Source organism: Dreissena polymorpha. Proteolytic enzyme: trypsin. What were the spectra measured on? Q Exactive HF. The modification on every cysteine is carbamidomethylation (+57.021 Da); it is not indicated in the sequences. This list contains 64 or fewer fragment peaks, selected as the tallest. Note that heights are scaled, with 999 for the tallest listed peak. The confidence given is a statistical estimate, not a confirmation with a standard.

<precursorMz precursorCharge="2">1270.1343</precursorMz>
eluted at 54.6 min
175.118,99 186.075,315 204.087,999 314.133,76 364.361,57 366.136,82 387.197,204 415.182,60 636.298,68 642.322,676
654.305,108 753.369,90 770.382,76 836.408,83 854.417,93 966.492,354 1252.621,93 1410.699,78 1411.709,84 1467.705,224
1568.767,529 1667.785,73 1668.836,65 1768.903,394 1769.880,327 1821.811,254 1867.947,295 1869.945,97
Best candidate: GTPSETVVTVTGGTGTQPVQPGTPDR (prob. 0.90)
Elemental formula: C106H175N31O41 | Calculated monoisotopic mass: 2538.2562 Da | Share of listed intensity explained: 65% | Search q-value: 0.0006 | Protein match: Chitin-binding type-2 domain-containing protein (DPMN_064731, A0A9D4CE42) | Residues: 704-729 | Precursor neutral mass: 2538.254 Da | Order not shown by the fragments: G1-V7, T9-V10, G13-T14, G15-Q17, P18-V19, P21-T23, P24-D25
Annotated peaks: 642.322 (y6), 1568.767 (y16), 1768.903 (y18), 966.492 (y9), 1769.880 (b19), 1867.947 (y19), 1467.705 (y15), 387.197 (y3), 654.305 (b7-H2O), 175.118 (y1), 1252.621 (y12), 854.417 (b9-H2O), 753.369 (b8-H2O), 1411.709 (y14 M+1), 1410.699 (y14), 314.133 (int(PSE)), 770.382 (y7), 415.182 (int(TPSE))